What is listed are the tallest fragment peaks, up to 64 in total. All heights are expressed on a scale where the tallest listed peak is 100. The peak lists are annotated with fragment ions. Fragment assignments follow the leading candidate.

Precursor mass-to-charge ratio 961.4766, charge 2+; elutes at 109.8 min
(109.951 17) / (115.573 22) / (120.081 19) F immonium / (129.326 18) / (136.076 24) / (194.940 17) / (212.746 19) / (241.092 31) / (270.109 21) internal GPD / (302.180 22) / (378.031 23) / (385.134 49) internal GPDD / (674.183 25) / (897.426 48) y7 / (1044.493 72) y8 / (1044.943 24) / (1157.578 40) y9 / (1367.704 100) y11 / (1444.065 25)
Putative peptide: GIGPDDPIIFGNEFFQR (high)
Modified residues: none
Chemical formula: C89H128N22O26
Error: +0.9 ppm
Share of listed intensity explained: 57%
Backbone bonds with an ion: 4 of 16
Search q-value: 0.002
Organism: Phaeodactylum tricornutum
Residues the ladder does not order: G1-D6, P7-I8, G11-R17

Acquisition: The analysed material came from Phaeodactylum tricornutum. Sample details: strain: Pt1 CCMP2561; material: cells; time: 7 days. Proteins were proteolysed with trypsin. Peptides were fragmented with HCD and the spectra were recorded on Q Exactive HF.